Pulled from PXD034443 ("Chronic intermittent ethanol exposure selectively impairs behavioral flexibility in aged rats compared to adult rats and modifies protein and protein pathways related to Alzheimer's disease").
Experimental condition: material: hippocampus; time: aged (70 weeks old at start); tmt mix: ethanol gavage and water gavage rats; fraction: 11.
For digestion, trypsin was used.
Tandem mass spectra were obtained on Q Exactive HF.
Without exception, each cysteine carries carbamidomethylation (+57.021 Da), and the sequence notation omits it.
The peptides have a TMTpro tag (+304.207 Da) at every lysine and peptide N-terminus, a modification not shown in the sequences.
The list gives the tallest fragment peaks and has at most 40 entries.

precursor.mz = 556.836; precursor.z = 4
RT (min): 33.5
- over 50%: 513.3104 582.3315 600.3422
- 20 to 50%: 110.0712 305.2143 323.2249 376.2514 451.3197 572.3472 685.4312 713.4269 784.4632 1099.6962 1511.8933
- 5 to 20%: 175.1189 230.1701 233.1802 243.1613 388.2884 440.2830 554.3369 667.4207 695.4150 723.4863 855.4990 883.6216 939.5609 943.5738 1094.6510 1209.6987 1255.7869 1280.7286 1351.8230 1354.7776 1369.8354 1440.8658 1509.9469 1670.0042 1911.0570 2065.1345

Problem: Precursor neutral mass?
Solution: It is 2223.315 Da, since (m/z − 1.00728) × 4 gives that value.

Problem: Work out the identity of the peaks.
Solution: 451.3197: y1, 883.6216: y2, 1099.6962: y4, 1255.7869: y6, 1369.8354: y7, 1440.8658: y8, 1511.8933: y9, 376.2514: b1, 513.3104: b2, 600.3422: b3, 713.4269: b4, 784.4632: b5, 855.4990: b6, 1351.8230: y7-H2O, 582.3315: b3-H2O, 695.4150: b4-H2O, 572.3472: a3, 685.4312: a4, 110.0712: H immonium, 305.2143: tag ion

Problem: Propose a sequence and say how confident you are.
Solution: AHSIAANGVTDKK (99%)